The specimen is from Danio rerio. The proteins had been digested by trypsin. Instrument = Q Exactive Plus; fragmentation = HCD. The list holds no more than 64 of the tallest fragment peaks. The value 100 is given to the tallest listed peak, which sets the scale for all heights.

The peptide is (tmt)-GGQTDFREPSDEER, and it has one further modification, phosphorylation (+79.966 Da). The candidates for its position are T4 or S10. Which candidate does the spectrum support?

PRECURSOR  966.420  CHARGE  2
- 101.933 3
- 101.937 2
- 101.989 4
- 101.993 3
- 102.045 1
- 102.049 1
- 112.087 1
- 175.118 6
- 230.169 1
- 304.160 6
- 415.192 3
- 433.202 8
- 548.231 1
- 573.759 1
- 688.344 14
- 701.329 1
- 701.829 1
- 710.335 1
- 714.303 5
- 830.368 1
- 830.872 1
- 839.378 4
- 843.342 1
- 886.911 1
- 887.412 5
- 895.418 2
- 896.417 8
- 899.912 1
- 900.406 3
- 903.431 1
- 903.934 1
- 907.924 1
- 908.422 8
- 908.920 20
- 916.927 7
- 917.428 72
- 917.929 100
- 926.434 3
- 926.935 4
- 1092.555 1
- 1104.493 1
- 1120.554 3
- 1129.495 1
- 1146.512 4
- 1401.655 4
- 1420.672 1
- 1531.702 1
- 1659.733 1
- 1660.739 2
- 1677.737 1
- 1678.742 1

So it is S10: (tmt)-GGQTDFREPS(ph)DEER. Looking at b5+ at 688.344 and b8+ at 1120.554, the match is with S10, not with T4.

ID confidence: almost certain, 99%
Peak identities: 112.087 (imm(R-NH3)) | 175.118 (y1+) | 230.169 (intact tag) | 304.160 (y2+) | 415.192 (y3-H2O+) | 433.202 (y3+) | 548.231 (y4+) | 573.759 (y9-H3PO4++) | 688.344 (b5+) | 701.329 (b11-H3PO4++) | 701.829 (b11-H3PO4++ 13C) | 714.303 (y6-H3PO4+) | 830.368 (b13-H3PO4++) | 830.872 (b13-H3PO4++ 13C) | 843.342 (y7-H3PO4+) | 917.428 (parent-H3PO4++) | 917.929 (parent-H3PO4++ 13C) | 1092.555 (a8+) | 1120.554 (b8+) | 1146.512 (y9-H3PO4+) | 1401.655 (b11-H3PO4+) | 1659.733 (b13-H3PO4+) | 1660.739 (b13-H3PO4+ 13C)